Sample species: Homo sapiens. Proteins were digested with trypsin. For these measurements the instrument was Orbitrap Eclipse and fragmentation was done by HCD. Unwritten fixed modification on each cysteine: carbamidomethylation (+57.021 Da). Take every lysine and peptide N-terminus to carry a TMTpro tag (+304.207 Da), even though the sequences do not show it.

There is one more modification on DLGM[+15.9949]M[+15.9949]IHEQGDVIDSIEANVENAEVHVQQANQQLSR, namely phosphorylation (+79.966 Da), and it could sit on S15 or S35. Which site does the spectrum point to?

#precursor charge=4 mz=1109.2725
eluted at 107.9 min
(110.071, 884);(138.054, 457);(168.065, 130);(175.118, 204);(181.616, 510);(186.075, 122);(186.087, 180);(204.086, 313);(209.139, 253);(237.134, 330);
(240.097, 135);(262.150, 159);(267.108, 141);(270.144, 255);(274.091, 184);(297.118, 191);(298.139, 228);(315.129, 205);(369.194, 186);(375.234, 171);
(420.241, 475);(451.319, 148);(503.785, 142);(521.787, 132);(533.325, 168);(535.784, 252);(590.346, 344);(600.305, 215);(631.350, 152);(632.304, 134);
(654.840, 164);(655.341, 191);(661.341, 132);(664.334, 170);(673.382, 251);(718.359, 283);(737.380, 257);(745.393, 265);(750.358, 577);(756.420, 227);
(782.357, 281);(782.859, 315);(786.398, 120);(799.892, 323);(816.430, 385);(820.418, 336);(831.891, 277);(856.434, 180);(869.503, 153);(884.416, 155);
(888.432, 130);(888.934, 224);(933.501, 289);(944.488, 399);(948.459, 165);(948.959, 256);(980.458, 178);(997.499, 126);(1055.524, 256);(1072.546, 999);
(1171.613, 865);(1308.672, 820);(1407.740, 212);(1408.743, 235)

Localization to S15 is in line with y9 at 1072.546, y10 at 1171.613 and y11 at 1308.672; localization to S35 is not. The modification is assigned to S15: DLGM[+15.9949]M[+15.9949]IHEQGDVIDS[+79.9663]IEANVENAEVHVQQANQQLSR.

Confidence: 99%
Fragment assignments:
m/z 110.071: H immonium
m/z 175.118: y1
m/z 186.087: QG internal
m/z 209.139: VH-CO internal
m/z 237.134: VH internal
m/z 262.150: y2
m/z 267.108: HE internal
m/z 297.118: EQG-H2O internal
m/z 315.129: EQG internal
m/z 375.234: y3
m/z 420.241: b1
m/z 533.325: b2
m/z 590.346: b3
m/z 631.350: y5
m/z 632.304: b8^2
m/z 654.840: y11^2
m/z 655.341: y11^2 13C
m/z 673.382: b4-CH4SO
m/z 737.380: b4
m/z 745.393: y6
m/z 782.357: b11^2
m/z 782.859: b11^2 13C
m/z 816.430: y7
m/z 820.418: b5-CH4SO
m/z 831.891: b12^2
m/z 884.416: b5
m/z 888.432: b13^2
m/z 888.934: b13^2 13C
m/z 933.501: b6-CH4SO
m/z 944.488: y8
m/z 980.458: b15-H3PO4^2
m/z 997.499: b6
m/z 1055.524: y9-NH3
m/z 1072.546: y9
m/z 1171.613: y10
m/z 1308.672: y11
m/z 1407.740: y12
m/z 1408.743: y12 13C